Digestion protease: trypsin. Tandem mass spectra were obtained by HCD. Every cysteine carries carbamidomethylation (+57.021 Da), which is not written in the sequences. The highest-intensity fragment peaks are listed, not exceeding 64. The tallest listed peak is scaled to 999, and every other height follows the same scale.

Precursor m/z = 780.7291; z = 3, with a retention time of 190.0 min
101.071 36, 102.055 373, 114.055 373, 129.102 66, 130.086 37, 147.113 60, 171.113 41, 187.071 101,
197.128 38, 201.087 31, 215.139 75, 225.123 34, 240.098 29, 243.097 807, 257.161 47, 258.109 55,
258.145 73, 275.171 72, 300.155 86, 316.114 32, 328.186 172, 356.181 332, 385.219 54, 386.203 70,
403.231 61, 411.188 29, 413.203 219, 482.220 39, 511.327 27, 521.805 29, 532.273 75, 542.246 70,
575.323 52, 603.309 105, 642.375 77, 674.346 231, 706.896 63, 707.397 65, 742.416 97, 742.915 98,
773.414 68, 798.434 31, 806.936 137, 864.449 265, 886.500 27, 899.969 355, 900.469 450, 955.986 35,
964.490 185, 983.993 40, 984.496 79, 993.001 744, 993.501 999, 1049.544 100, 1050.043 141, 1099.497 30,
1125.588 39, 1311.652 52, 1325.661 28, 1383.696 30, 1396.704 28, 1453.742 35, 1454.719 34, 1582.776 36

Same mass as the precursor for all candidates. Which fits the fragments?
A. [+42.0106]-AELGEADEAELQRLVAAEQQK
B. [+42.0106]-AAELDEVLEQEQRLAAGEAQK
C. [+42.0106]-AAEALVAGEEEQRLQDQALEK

Candidate A: [+42.0106]-AELGEADEAELQRLVAAEQQK.

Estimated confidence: 99%
Ions assigned: 101.071 -> imm. Q, 102.055 -> imm. E, 114.055 -> b1, 129.102 -> y1-H2O, 130.086 -> y1-NH3, 147.113 -> y1, 171.113 -> int(LG), 187.071 -> int(GE), 201.087 -> int(EA), 240.098 -> int(EQ-H2O), 243.097 -> b2, 257.161 -> y2-H2O, 258.109 -> int(EQ), 258.145 -> y2-NH3, 275.171 -> y2, 300.155 -> int(ELG), 316.114 -> int(EAD), 328.186 -> a3, 356.181 -> b3, 385.219 -> y3-H2O, 386.203 -> y3-NH3, 403.231 -> y3, 413.203 -> b4, 521.805 -> y9++, 532.273 -> y4, 542.246 -> b5, 603.309 -> y5, 642.375 -> y11++, 674.346 -> y6, 706.896 -> y12++, 707.397 -> y12++ iso1, 742.416 -> y13++, 742.915 -> y13++ iso1, 773.414 -> y7, 806.936 -> y14++, 864.449 -> y15++, 886.500 -> y8, 899.969 -> y16++, 900.469 -> y16++ iso1, 964.490 -> y17++, 983.993 -> y18-H2O++, 984.496 -> y18-NH3++, 993.001 -> y18++, 993.501 -> y18++ iso1, 1049.544 -> y19++, 1050.043 -> y19++ iso1